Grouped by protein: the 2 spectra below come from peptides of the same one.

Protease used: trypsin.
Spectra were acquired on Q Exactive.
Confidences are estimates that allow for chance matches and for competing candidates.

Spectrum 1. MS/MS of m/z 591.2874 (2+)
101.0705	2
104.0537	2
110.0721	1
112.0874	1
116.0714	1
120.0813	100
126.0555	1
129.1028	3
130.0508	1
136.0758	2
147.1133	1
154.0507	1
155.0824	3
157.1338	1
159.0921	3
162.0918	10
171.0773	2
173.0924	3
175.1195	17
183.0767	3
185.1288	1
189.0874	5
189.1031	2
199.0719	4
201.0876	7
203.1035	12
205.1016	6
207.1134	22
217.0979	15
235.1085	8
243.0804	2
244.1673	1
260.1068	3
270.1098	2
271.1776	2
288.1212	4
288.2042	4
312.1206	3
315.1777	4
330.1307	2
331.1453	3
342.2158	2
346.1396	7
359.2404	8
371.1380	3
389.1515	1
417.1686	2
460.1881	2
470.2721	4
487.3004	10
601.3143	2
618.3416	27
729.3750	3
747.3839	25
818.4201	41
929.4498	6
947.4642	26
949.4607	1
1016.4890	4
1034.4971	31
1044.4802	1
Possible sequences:
1. FSEAEMQALR (very strong)
What each peak is: 120.0813 (imm F), 818.4201 (y7+), 1034.4971 (y9+), 618.3416 (y5+), 947.4642 (y8+), 747.3839 (y6+), 207.1134 (a2+), 175.1195 (y1+), 217.0979 (b2-H2O+), 487.3004 (y4+), 235.1085 (b2+), 359.2404 (y3+), 346.1396 (b3-H2O+), 201.0876 (int(EA)), 929.4498 (y8-H2O+), 288.2042 (y2+), 288.1212 (int(SEA)), 1016.4890 (y9-H2O+), 470.2721 (y4-NH3+), 260.1068 (int(MQ)), 729.3750 (y6-H2O+), 173.0924 (int(EA-CO)), 331.1453 (int(MQA)), 312.1206 (int(EAE-H2O)), 183.0767 (int(EA-H2O)), 371.1380 (int(EMQ-H2O)), 271.1776 (y2-NH3+), 104.0537 (imm M), 342.2158 (y3-NH3+), 460.1881 (int(AEMQ)), 601.3143 (y5-NH3+), 330.1307 (int(EAE)), 101.0705 (imm Q), 270.1098 (int(SEA-H2O)), 185.1288 (int(AL)), 389.1515 (int(EMQ)), 112.0874 (imm R-NH3), 157.1338 (int(AL-CO))

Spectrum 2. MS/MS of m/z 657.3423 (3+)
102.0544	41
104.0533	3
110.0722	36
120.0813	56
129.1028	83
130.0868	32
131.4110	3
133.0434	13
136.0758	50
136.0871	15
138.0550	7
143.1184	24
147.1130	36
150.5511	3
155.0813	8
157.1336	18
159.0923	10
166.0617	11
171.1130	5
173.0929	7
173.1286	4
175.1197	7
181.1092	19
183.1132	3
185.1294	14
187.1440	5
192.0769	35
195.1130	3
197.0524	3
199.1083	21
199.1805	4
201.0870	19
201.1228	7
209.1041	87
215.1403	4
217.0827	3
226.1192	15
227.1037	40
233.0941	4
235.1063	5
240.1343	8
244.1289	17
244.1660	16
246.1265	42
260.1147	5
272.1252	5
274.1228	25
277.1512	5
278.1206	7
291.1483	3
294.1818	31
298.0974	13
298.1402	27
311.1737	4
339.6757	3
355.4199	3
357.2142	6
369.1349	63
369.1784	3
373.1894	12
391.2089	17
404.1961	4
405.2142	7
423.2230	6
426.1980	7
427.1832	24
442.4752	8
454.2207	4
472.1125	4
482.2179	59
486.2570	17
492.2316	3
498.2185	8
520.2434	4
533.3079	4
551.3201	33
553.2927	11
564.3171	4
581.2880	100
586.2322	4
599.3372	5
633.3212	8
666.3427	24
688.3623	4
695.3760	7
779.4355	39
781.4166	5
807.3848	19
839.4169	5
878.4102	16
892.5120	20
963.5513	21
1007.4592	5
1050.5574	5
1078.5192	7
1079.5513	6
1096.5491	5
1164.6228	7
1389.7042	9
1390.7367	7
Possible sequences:
1. AHC(cam)IVPEAEAILDKEFK (very strong)
What each peak is: 581.2880 (b5+), 209.1041 (b2+), 129.1028 (y1-H2O+), 369.1349 (b3+), 482.2179 (b4+), 120.0813 (imm F), 246.1265 (int(C(cam)I-CO)), 102.0544 (imm E), 227.1037 (int(PE)), 779.4355 (y6+), 110.0722 (imm H), 147.1130 (y1+), 551.3201 (y4+), 130.0868 (y1-NH3+), 294.1818 (y2+), 298.1402 (int(PEA)), 274.1228 (int(C(cam)I)), 427.1832 (int(PEAE)), 666.3427 (y5+), 199.1083 (int(PE-CO)), 963.5513 (y8+), 892.5120 (y7+), 201.0870 (int(EA)), 807.3848 (b7+), 181.1092 (a2+), 157.1336 (int(AI-CO)), 486.2570 (int(LDKE)), 244.1289 (int(DK)), 878.4102 (b8+), 185.1294 (int(AI)), 298.0974 (int(HC(cam))), 133.0434 (imm C(cam)), 373.1894 (int(C(cam)IV)), 553.2927 (a5+), 498.2185 (int(PEAEA)), 405.2142 (y3-H2O+), 173.0929 (int(EA-CO)), 1078.5192 (b10+), 695.3760 (y12++), 423.2230 (y3+), 357.2142 (int(LDK)), 1007.4592 (b9+), 277.1512 (y2-NH3+), 272.1252 (int(AEA)), 454.2207 (a4+), 520.2434 (int(DKEF)), 404.1961 (b7++), 533.3079 (y4-H2O+), 291.1483 (b5++), 339.6757 (b6++)

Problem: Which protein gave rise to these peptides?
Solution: Flavin-dependent thymidylate synthase (thyX, A0AAE6IWR5, Treponema phagedenis).

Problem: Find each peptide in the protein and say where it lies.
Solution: AHCIVPEAEAILDKEFK (2-18), FSEAEMQALR (241-250).

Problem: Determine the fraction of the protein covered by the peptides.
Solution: 27 out of 278 residues (10%).